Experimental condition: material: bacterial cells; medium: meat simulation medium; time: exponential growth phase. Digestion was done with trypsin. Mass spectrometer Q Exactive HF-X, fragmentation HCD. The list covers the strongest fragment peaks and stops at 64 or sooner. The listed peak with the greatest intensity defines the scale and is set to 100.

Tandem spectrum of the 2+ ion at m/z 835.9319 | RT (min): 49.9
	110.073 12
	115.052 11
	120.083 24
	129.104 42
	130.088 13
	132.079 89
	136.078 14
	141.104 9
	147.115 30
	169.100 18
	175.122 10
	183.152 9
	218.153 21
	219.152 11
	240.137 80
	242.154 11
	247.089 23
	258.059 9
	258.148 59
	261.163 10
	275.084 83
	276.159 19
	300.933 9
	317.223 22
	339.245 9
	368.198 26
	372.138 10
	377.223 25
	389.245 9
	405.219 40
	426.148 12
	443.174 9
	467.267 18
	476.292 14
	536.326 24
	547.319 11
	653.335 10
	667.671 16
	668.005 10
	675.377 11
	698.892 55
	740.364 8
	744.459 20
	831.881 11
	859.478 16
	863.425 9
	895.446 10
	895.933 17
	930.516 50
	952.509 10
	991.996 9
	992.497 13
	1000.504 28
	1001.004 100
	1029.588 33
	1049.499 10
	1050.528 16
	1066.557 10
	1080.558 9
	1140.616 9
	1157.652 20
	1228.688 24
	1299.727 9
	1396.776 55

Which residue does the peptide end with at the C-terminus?
Lysine (K).

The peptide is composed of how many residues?
Number of residues: 15.

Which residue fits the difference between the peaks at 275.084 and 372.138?
A gap of 97.054 fits proline (P), residue mass 97.053.

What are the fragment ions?
m/z 275.084: b2
m/z 240.137: internal PAA
m/z 1396.776: y13
m/z 698.892: y13++
m/z 930.516: y8
m/z 129.104: y1-H2O
m/z 1029.588: y9
m/z 147.115: y1
m/z 368.198: internal PAAQ
m/z 1228.688: y11
m/z 247.089: a2
m/z 317.223: y3
m/z 218.153: y2
m/z 1157.652: y10
m/z 467.267: internal PAAQV
m/z 859.478: y7
m/z 130.088: y1-NH3
m/z 426.148: b4-NH3
m/z 372.138: b3
m/z 1140.616: y10-NH3
m/z 1299.727: y12
m/z 258.059: b2-NH3
m/z 443.174: b4

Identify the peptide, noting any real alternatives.
NC(+57.02)PAAQVADWQIVAK
Chance of being right: 99%